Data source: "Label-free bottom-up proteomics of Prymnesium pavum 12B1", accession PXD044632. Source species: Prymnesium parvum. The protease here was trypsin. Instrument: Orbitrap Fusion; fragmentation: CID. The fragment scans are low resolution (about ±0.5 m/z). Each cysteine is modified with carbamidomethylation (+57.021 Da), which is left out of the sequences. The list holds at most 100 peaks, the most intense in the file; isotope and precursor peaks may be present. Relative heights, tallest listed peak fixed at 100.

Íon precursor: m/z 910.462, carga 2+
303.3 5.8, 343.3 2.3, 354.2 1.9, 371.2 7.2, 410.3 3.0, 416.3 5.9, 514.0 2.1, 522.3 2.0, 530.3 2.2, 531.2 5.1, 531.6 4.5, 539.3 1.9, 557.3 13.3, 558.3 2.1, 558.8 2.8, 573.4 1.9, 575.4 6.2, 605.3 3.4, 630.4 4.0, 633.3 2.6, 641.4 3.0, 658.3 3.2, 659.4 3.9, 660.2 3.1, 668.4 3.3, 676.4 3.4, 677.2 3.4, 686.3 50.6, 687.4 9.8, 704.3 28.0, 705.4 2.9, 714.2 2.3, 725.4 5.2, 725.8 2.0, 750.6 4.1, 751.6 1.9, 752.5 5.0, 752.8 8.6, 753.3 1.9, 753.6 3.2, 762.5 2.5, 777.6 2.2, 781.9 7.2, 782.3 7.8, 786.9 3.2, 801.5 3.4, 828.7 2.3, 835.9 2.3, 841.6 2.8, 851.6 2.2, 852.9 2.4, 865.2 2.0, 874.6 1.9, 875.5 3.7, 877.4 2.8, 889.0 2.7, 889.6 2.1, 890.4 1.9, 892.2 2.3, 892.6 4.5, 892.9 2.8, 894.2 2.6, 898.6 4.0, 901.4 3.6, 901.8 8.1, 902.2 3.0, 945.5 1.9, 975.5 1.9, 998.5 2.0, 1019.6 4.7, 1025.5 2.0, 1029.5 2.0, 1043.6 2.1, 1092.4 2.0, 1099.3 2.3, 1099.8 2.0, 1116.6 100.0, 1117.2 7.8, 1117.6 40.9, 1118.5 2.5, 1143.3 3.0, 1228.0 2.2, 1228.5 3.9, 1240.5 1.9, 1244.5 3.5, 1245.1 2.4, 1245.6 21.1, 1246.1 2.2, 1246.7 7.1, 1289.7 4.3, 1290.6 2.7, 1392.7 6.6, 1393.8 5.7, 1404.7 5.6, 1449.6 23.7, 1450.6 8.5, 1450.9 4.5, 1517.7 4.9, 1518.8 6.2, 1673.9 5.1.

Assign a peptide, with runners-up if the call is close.
GTVLGFEPNGAM[Oxidation]VDIGVK
Confidence: very strong

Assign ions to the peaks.
y3 (303.3); a4 (343.3); b4 (371.2); b5-18 (410.3); y4 (416.3); b6-18 (557.3); b6-18 M+1 (558.3); y11^2+ (558.8); b6 (575.4); y6 (630.4); a7 (676.4); b7-18 (686.3); b7-18 M+1 (687.4); b7 (704.3); b7 M+1 (705.4); y14^2+ (725.4); y15^2+ (781.9); b8 (801.5); precursor-18^2+ (901.8); y10 (1019.6); b11-18 (1025.5); b11 (1043.6); y11 (1116.6); y12 (1245.6); b13 (1289.7); b13 M+1 (1290.6); y13 (1392.7); y13 M+1 (1393.8); b14 (1404.7); y14 (1449.6); y14 M+1 (1450.6); b15 (1517.7); b17 (1673.9)

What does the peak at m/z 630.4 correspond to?
It is y6 at m/z 630.4: the last 6 residues (VDIGVK), charge 1+.

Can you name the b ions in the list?
b4, b6, b7, b8, b11, b13, b14, b15 and b17.

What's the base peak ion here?
The peak at m/z 1116.6 comes from y11, that is, the last 11 residues (PNGAMVDIGVK), charge 1+.

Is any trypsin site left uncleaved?
Zero.